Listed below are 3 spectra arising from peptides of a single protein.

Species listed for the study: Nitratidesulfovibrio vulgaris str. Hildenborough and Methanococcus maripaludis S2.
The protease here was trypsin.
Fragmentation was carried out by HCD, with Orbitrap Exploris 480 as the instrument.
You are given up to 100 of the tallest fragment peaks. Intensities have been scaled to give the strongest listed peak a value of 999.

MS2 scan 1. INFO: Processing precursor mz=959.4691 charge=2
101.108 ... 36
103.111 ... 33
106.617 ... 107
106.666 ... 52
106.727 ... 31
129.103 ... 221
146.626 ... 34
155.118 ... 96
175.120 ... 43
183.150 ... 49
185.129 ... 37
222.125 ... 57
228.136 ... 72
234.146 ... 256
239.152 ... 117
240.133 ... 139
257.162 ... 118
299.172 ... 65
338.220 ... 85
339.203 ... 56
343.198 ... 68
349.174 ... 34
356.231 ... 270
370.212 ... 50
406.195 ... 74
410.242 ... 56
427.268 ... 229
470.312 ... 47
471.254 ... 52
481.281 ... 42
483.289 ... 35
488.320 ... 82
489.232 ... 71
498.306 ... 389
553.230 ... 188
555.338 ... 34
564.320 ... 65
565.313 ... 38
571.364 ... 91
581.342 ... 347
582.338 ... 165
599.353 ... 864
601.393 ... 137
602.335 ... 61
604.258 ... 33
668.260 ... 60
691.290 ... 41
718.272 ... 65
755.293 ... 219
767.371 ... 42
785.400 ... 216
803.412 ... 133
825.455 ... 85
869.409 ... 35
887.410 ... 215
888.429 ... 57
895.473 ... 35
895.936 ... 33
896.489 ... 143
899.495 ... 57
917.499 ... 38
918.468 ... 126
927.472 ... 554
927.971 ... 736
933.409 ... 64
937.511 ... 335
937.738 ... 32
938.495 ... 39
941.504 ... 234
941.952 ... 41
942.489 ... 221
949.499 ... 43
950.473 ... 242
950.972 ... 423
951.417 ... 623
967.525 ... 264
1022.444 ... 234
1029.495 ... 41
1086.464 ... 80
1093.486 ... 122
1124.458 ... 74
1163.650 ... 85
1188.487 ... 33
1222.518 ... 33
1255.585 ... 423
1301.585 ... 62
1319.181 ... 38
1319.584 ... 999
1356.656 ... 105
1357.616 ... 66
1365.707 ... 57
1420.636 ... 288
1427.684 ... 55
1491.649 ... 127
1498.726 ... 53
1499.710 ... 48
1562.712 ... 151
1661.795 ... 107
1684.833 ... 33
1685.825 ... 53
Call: KQVAATPEAAPVSDM[+15.9949]GDSK (secure, 99%)
Matched peaks: 234.146 = y2 | 349.174 = y3 | 406.195 = y4 | 553.230 = y5 | 668.260 = y6 | 755.293 = y7 | 951.417 = y9 | 1022.444 = y10 | 1093.486 = y11 | 1222.518 = y12 | 1319.584 = y13 | 1420.636 = y14 | 1562.712 = y16 | 257.162 = b2 | 356.231 = b3 | 427.268 = b4 | 498.306 = b5 | 599.353 = b6 | 825.455 = b8 | 896.489 = b9 | 967.525 = b10 | 1163.650 = b12 | 1365.707 = b14 | 129.103 = y1-H2O | 489.232 = y5-CH4SO | 604.258 = y6-CH4SO | 691.290 = y7-CH4SO | 887.410 = y9-CH4SO | 933.409 = y9-H2O | 1029.495 = y11-CH4SO | 1255.585 = y13-CH4SO | 1301.585 = y13-H2O | 239.152 = b2-H2O | 240.133 = b2-NH3 | 338.220 = b3-H2O | 339.203 = b3-NH3 | 410.242 = b4-NH3 | 481.281 = b5-NH3 | 581.342 = b6-H2O | 101.108 = a1 | 470.312 = a5 | 927.472 = precursor-CH4SO²⁺ | 950.473 = precursor-H2O²⁺ | 228.136 = QV internal | 299.172 = QVA internal | 343.198 = VAAT internal | 370.212 = QVAA internal | 927.971 = precursor-CH4SO²⁺ M+1 | 950.972 = precursor-H2O²⁺ M+1

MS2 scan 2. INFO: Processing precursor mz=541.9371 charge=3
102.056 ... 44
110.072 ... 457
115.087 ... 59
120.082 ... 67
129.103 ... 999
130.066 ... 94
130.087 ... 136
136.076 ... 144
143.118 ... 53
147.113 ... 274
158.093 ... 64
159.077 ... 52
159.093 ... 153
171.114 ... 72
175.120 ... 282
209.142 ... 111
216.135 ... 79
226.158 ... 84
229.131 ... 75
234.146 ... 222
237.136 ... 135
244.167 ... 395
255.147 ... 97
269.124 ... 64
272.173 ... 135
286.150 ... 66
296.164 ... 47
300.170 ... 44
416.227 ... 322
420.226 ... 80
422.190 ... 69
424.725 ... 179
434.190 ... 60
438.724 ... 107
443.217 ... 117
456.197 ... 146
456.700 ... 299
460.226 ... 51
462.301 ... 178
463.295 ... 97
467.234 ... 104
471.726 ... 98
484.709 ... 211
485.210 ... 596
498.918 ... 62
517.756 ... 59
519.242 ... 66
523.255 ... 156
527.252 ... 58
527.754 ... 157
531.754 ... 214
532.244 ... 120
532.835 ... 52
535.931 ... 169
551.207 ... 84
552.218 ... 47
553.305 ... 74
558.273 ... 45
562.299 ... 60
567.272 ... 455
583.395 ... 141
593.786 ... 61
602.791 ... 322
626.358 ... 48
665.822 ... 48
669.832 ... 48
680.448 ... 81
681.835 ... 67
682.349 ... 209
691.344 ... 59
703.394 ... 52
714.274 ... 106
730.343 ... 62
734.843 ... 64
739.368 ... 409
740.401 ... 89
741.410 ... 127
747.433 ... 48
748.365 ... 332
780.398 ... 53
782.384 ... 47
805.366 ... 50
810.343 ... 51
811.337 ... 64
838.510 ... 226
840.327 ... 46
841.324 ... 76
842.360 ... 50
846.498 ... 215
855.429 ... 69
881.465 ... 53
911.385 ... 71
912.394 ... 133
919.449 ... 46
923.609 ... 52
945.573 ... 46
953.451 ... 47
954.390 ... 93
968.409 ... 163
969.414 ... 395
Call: ERPAVEGHGEAAWSK (secure, 99%)
Matched peaks: 147.113 = y1 | 234.146 = y2 | 420.226 = y3 | 562.299 = y5 | 691.344 = y6 | 748.365 = y7 | 443.217 = y8²⁺ | 471.726 = y9²⁺ | 669.832 = y13²⁺ | 498.918 = y14³⁺ | 286.150 = b2 | 553.305 = b5 | 682.349 = b6 | 739.368 = b7 | 438.724 = b8²⁺ | 467.234 = b9²⁺ | 531.754 = b10²⁺ | 567.272 = b11²⁺ | 602.791 = b12²⁺ | 129.103 = y1-H2O | 130.087 = y1-NH3 | 216.135 = y2-H2O | 269.124 = b2-NH3 | 558.273 = b11-H2O²⁺ | 593.786 = b12-H2O²⁺ | 102.056 = a1 | 535.931 = precursor-H2O³⁺ | 110.072 = imm H | 159.093 = imm W

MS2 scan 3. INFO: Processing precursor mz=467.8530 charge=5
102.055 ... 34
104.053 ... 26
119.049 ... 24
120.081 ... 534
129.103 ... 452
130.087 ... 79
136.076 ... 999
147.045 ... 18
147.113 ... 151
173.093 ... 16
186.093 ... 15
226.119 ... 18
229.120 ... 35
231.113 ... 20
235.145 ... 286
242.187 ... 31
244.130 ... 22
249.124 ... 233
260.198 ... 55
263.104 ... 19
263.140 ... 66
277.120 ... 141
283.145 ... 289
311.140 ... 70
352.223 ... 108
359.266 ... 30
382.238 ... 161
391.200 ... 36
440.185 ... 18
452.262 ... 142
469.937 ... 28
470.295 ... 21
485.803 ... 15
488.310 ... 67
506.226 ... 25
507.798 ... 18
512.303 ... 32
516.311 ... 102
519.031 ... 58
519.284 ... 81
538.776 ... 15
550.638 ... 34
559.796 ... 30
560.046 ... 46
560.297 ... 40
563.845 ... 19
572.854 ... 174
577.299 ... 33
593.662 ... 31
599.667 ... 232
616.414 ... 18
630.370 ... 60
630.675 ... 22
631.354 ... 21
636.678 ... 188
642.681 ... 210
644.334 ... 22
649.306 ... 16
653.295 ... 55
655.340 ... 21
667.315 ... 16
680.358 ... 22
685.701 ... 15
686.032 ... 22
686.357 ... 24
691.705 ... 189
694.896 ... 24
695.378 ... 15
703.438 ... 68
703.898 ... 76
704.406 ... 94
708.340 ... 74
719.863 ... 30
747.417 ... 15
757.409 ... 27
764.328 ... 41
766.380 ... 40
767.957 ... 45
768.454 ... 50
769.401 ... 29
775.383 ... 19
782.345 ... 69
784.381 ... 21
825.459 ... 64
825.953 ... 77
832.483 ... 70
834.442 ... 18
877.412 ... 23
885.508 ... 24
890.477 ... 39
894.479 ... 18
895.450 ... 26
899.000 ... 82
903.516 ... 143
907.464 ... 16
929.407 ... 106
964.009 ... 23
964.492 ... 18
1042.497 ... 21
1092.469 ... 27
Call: VYFEFDKFDLKAESKEVLK (secure, 99%)
Matched peaks: 147.113 = y1 | 260.198 = y2 | 359.266 = y3 | 488.310 = y4 | 703.438 = y6 | 352.223 = y6²⁺ | 832.483 = y7 | 903.516 = y8 | 452.262 = y8²⁺ | 516.311 = y9²⁺ | 572.854 = y10²⁺ | 382.238 = y10³⁺ | 630.370 = y11²⁺ | 703.898 = y12²⁺ | 512.303 = y13³⁺ | 825.459 = y14²⁺ | 550.638 = y14³⁺ | 899.000 = y15²⁺ | 599.667 = y15³⁺ | 642.681 = y16³⁺ | 691.705 = y17³⁺ | 263.140 = b2 | 129.103 = y1-H2O | 130.087 = y1-NH3 | 242.187 = y2-H2O | 470.295 = y4-H2O | 885.508 = y8-H2O | 507.798 = y9-NH3²⁺ | 563.845 = y10-H2O²⁺ | 694.896 = y12-H2O²⁺ | 890.477 = y15-NH3²⁺ | 235.145 = a2 | 229.120 = DL internal | 244.130 = DK internal | 249.124 = FE-CO internal | 263.104 = FD internal | 277.120 = FE internal | 283.145 = YF-CO internal | 311.140 = YF internal | 391.200 = FDK internal | 440.185 = YFE internal | 506.226 = DKFD internal | 102.055 = imm E | 120.081 = imm F | 136.076 = imm Y

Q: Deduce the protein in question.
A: Peptidoglycan-associated lipoprotein (pal, Q726K3, Nitratidesulfovibrio vulgaris).

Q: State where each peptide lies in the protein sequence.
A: KQVAATPEAAPVSDMGDSK (26-44), VYFEFDKFDLKAESKEVLK (63-81), ERPAVEGHGEAAWSK (143-157).

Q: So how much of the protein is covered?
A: The protein has 167 residues and they cover 53 of them (32%).